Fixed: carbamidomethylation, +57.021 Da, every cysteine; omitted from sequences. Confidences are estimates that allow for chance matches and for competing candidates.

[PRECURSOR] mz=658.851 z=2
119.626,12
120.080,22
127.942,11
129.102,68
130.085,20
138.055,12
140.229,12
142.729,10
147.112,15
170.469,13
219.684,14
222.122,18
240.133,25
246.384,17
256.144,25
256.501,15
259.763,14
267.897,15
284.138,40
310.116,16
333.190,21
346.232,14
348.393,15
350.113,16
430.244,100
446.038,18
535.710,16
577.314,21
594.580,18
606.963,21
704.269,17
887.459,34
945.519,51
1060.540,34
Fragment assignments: 147.112 (y1); 333.190 (y2); 430.244 (y3); 577.314 (y4); 945.519 (y8); 1060.540 (y9); 887.459 (b8); 129.102 (y1-18); 130.085 (y1-17); 240.133 (b2-17); 256.144 (internal PW-28); 284.138 (internal PW); 120.080 (imm. F)
Best hit: KQDPSALFPWK (confidence 0.99)
Modified residues: none; Elemental formula: C63H93N15O16; Share of listed intensity explained: 60%; Bond coverage: 6 of 10; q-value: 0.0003; Protein: N-acetylmuramoyl-L-alanine amidase (Fjoh_4944, A5FA27); Position in protein: 216-226; Protein's organism: Flavobacterium johnsoniae; Residues whose order the peaks leave open: K1-Q2, P4-L7

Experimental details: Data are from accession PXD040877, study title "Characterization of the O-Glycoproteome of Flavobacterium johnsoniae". Source organism: Flavobacterium johnsoniae UW101. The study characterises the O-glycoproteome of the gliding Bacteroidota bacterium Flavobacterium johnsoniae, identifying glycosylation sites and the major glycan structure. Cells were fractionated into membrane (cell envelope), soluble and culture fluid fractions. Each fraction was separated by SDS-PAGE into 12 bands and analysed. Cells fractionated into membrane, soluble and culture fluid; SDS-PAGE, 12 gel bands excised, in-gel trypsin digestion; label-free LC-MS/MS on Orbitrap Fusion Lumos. Sample conditions: strain: UW101; extract: SDS-PAGE gel bands, trypsin digest. The digestion used trypsin. The instrument in this experiment was Orbitrap Fusion Lumos.